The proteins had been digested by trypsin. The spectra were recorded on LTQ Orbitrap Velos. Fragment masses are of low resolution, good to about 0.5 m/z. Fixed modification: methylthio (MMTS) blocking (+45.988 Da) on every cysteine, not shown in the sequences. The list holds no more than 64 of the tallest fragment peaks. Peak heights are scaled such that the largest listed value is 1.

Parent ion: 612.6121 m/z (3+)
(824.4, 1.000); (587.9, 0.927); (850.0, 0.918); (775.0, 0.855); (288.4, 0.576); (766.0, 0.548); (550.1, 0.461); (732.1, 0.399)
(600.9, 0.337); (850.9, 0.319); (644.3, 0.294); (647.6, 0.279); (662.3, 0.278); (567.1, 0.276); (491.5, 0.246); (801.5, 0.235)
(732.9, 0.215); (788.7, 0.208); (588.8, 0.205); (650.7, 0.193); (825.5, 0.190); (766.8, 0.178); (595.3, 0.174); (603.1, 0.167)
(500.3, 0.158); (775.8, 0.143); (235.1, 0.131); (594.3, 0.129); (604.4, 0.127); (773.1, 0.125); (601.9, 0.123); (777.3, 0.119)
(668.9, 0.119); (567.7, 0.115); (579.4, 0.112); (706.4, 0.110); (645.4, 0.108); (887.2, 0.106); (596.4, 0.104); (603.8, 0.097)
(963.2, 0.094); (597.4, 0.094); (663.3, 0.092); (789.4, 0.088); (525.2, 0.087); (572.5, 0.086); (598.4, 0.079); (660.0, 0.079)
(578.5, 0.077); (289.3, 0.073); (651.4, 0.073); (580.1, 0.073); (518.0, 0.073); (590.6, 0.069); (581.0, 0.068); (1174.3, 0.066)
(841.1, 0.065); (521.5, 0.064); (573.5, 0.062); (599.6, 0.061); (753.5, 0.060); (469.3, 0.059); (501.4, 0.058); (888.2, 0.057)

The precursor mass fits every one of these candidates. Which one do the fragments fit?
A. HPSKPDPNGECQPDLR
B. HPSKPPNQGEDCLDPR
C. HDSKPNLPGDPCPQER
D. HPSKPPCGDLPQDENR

A, peptide HPSKPDPNGECQPDLR. Per candidate, the matched b and y ions number 14 for A, 9 for B, 5 for C and 8 for D.

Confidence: 0.99
Peaks accounted for: b2 (235.1); y2 (288.4); y4 (500.3); y4 13C (501.4); b10-H2O^2 (521.5); y15^3 (567.1); y10^2 (587.9); b6-H2O (644.3); b12-H2O^2 (660.0); b6 (662.3); b6 13C (663.3); b12^2 (668.9); b14-H2O^2 (766.0); b14^2 (775.0); y6 (777.3); y14^2 (801.5); y15-H2O^2 (841.1); y15^2 (850.0)